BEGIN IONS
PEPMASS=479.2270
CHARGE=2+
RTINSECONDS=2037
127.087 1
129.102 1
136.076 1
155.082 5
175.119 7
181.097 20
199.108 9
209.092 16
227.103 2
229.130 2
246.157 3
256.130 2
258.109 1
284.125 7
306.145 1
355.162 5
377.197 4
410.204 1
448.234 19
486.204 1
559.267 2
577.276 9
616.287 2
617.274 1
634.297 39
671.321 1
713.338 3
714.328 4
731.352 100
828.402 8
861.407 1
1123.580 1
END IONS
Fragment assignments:
127.087 internal PG-CO
155.082 internal PG
175.119 y1
199.108 a2
209.092 b2-H2O
227.103 b2
229.130 y2-NH3
246.157 y2
258.109 internal GEA
284.125 internal PGE
306.145 b3-H2O
355.162 internal PGEA
377.197 y3
448.234 y4
486.204 internal PGEAM
559.267 y5-H2O
577.276 y5
616.287 y6-H2O
617.274 y6-NH3
634.297 y6
713.338 y7-H2O
714.328 y7-NH3
731.352 y7
828.402 y8
Peptide: EPPGEAMAR (99%)
Calculated mass: 956.4386 Da; Precursor error: +0.9 ppm; Backbone bonds with an ion: 8 of 8; Residues the ladder does not order: none

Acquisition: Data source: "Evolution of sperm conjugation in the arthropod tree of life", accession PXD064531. Experimental condition: organism: Cuerna striata; material: spermatostyles (pooled from several males); extract: SDS-PAGE gel slice, in-gel tryptic digest; fraction: gel slice 2. Enzymatic digestion was performed using trypsin. The spectra were recorded on Orbitrap Fusion Lumos.